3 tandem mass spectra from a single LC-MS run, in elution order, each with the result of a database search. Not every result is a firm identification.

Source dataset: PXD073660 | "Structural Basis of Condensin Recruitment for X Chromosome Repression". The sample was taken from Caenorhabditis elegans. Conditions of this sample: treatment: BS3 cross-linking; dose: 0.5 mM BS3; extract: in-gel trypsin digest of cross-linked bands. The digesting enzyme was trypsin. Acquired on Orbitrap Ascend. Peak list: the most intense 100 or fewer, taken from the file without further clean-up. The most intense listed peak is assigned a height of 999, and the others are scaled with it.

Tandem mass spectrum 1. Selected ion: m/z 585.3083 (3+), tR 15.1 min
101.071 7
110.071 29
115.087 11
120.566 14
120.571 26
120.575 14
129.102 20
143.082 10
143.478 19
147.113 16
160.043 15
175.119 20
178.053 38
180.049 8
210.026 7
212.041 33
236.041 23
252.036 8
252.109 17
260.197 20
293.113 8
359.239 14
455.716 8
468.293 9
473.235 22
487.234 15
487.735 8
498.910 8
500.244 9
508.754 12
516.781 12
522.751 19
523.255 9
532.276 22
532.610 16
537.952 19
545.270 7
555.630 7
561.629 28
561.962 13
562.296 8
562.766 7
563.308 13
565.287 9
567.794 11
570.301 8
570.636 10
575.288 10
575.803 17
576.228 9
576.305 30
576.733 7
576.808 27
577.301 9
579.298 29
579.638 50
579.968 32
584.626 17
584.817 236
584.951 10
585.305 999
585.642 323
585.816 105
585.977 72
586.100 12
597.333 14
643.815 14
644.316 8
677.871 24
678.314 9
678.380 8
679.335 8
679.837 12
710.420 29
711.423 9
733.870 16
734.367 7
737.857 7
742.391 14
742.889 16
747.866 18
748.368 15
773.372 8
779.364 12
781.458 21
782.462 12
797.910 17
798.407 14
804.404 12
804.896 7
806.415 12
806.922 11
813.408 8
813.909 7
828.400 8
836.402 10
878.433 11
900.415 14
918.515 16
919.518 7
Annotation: y1 +K (147.113) | y2 +L (260.197) | y4 +AH (468.293) | y5 +E (597.333) | y6 +L (710.420) | y7 +A (781.458) | y8 +H (918.515) | y9^2+ +N (516.781) | y11^2+ +KH(cam) (677.871) | y12^2+ +E (742.391) | y13^2+ +Q (806.415) | y13^3+ (537.952) | y14^3+ +A (561.629) | b2 +AA (143.082) | b7 (836.402) | b8^2+ +H (487.234) | b9^2+ +A (522.751) | b10^2+ +L (579.298) | b11^2+ +E (643.815) | b12^2+ +A (679.335) | b13^2+ +H (747.866) | b14^2+ +L (804.404) | y1-H2O (129.102) | y13-NH3^2+ (797.910) | a2 (115.087) | precursor-NH3^3+ (579.638) | precursor^3+ (585.305) | imm Q (101.071) | imm H (110.071) | b8^2+ M+1 (487.735) | b9^2+ M+1 (523.255) | y14^3+ M+1 (561.962) | y14^3+ M+2 (562.296) | precursor-NH3^3+ M+1 (579.968) | precursor^3+ M+1 (585.642) | precursor^3+ M+2 (585.977) | b11^2+ M+1 (644.316) | b12^2+ M+1 (679.837) | y6 M+1 (711.423) | y12^2+ M+1 (742.889) | b13^2+ M+1 (748.368) | y7 M+1 (782.462) | y13-NH3^2+ M+1 (798.407) | y13^2+ M+1 (806.922) | y8 M+1 (919.518)
Top candidate: AAQEKH(cam)NHALEAHLK
Match probability: 35%
Not ruled out: AAQEK(cam)HNHALEAHLK - 35%
Localization is not certain.
Measured neutral mass: 1752.903 Da

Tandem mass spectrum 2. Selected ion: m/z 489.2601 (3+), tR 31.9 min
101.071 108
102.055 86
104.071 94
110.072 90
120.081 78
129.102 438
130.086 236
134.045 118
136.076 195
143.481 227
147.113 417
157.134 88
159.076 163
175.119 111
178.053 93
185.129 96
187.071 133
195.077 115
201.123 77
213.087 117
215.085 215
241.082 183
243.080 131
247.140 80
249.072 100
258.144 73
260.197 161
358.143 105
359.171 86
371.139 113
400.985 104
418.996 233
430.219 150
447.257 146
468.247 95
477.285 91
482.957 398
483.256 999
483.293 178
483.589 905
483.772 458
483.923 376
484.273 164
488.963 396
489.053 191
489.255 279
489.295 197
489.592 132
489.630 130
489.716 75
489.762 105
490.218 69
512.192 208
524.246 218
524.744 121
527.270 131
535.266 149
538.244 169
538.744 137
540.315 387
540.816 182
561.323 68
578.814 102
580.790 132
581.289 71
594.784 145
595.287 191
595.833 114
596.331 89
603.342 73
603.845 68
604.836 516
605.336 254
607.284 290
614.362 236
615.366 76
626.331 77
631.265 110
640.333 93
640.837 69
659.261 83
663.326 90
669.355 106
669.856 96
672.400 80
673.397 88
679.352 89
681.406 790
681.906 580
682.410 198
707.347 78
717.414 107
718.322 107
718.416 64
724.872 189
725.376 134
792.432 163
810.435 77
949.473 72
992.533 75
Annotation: y1 +K (147.113) | y2 +I (260.197) | y8 (810.435) | y9^2+ +R (483.772) | y10^2+ +I (540.315) | y11^2+ +E (604.836) | y12^2+ +E (669.355) | y1-H2O (129.102) | y1-NH3 (130.086) | y8-H2O (792.432) | y11-H2O^2+ (595.833) | b2-NH3 (241.082) | b10-H2O^2+ (538.244) | b11-H2O^2+ (594.784) | a1 (101.071) | precursor-H2O^3+ (483.256) | imm E (102.055) | precursor-H2O^3+ M+1 (483.589) | precursor-H2O^3+ M+2 (483.923) | y9^2+ M+1 (484.273) | b10-H2O^2+ M+1 (538.744) | y10^2+ M+1 (540.816) | b11-H2O^2+ M+1 (595.287) | y11-H2O^2+ M+1 (596.331) | y11^2+ M+1 (605.336) | y12^2+ M+1 (669.856)
Top candidate: QEEIRADN(-nh3)GPIIK
Match probability: 65%
Measured neutral mass: 1464.758 Da

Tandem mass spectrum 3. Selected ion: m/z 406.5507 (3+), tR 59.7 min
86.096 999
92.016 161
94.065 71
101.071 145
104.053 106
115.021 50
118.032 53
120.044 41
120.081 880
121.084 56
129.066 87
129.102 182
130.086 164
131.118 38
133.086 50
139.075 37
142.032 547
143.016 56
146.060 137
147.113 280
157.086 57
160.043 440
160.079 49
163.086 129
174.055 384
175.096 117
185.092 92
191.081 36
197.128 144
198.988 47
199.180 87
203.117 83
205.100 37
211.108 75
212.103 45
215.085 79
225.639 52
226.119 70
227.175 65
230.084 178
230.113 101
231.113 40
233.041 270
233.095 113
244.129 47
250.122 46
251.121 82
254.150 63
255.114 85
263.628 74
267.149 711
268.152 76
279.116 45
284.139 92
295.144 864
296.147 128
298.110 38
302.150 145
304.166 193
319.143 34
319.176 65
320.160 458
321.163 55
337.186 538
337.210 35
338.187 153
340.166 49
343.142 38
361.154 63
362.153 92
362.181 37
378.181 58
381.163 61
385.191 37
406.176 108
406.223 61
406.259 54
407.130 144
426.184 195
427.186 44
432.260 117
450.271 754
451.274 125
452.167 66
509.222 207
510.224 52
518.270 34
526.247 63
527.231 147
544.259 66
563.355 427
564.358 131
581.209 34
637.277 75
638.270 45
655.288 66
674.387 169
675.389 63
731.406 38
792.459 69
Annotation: y1 +K (147.113) | y2 +W(kyn) (337.186) | y3 +I (450.271) | y3^2+ (225.639) | y4 +I (563.355) | y6 +TQ (792.459) | b2 +FF (295.144) | b3 +M (426.184) | b4 +T (527.231) | b5 +Q (655.288) | y1-H2O (129.102) | y1-NH3 (130.086) | y2-H2O (319.176) | y2-NH3 (320.160) | y3-H2O (432.260) | y5-NH3 (674.387) | b4-H2O (509.222) | b5-H2O (637.277) | b5-NH3 (638.270) | a2 (267.149) | int II-CO (199.180) | int MT-CO (205.100) | int TQ-H2O (212.103) | int MT-H2O (215.085) | int II (227.175) | int TQ (230.113) | int MT (233.095) | int FM-CO (251.121) | int FM (279.116) | int IW(kyn) (304.166) | int MTQ-H2O (343.142) | int MTQ (361.154) | imm L/I (86.096) | imm Q (101.071) | imm M (104.053) | imm F (120.081) | imm F M+1 (121.084) | a2 M+1 (268.152) | b2 M+1 (296.147) | y2-NH3 M+1 (321.163) | y2 M+1 (338.187) | b3 M+1 (427.186) | y3 M+1 (451.274) | b4-H2O M+1 (510.224) | y4 M+1 (564.358) | y5-NH3 M+1 (675.389)
Top candidate: FFMTQIIW(kyn)K
Match probability: 90%
Mods: oxidation to kynurenine on W8
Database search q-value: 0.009
Source protein: Zinc finger protein sdc-3 (sdc-3, P34706)
Protein positions: 1813-1821
Measured neutral mass: 1216.630 Da